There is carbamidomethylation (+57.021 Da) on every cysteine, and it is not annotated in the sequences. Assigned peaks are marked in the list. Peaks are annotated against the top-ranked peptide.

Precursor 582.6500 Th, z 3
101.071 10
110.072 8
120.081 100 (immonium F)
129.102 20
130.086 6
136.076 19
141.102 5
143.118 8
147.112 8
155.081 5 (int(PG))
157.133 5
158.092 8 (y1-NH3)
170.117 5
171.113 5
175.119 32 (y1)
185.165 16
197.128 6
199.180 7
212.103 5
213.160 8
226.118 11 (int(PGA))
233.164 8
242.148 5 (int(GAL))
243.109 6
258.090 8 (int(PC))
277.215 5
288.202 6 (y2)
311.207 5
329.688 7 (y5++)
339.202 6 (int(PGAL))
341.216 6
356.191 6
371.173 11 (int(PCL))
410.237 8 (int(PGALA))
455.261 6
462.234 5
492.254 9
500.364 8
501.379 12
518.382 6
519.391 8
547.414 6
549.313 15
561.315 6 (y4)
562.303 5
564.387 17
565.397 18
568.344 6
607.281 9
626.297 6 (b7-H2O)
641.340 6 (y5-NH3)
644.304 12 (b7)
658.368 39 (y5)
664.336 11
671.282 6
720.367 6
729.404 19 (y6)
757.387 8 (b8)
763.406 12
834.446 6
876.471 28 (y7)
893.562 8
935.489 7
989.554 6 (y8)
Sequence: M[Oxidation]SPGALAIIFAPCLLR (90%)
Modifications: oxidation on M1; Theoretical neutral mass: 1744.9368 Da; Error: -4.9 ppm; Explained intensity: 48%; Cleavages seen: 8 of 15; Neutral mass: 1744.928 Da; Stretches of unproven order: M1-A7, C13-L14

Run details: The sample originates from Homo sapiens. Conditions of this sample: strain: HUVEC (primary human umbilical vein endothelial cells); material: endothelial cells; treatment: interleukin 1-beta; extract: cytoplasmic fraction; method: Q Exactive, data-dependent acquisition, label-free. Peptides were generated by digestion with trypsin. Fragmented by HCD.